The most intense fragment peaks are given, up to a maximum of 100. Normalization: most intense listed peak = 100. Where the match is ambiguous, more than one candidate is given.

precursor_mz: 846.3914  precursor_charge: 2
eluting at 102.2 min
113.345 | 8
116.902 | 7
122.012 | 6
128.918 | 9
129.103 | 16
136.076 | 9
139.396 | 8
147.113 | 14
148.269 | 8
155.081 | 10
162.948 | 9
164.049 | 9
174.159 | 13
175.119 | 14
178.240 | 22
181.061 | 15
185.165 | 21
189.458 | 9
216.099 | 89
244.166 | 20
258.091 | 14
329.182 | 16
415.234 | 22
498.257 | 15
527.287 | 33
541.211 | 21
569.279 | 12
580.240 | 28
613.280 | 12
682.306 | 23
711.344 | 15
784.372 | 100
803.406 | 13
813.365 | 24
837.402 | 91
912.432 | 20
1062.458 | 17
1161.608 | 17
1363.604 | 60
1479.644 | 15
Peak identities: 147.11 is y1; 244.17 is y2; 527.29 is y5; 784.37 is y7; 1062.46 is y9; 1363.60 is y12; 682.31 is y12++; 216.10 is b2; 329.18 is b3; 129.10 is y1-H2O; 155.08 is internal PG; 258.09 is internal PC(+57.02); 415.23 is internal LPGF; 541.21 is internal PC(+57.02)PGE; 580.24 is internal PGFYD; 136.08 is immonium Y
Candidates:
1. SQLPGFYDPC(+57.02)PGEPK (high, 99%)
Modifications: carbamidomethylation on C10; Precursor mass error: +1.3 ppm; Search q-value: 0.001; Source protein: J domain-containing protein (dnj-9, P91243); Precursor neutral mass: 1690.768 Da

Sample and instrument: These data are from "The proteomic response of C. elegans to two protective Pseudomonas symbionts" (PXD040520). The analysed material came from Caenorhabditis elegans. Sample conditions: material: whole body; genotype: wild type; treatment: Escherichia coli OP50 (control); time: 12 h post L4 (young adult); medium: peptone-free medium plates. Protein cleavage by trypsin. These are HCD spectra acquired on Orbitrap Fusion Lumos.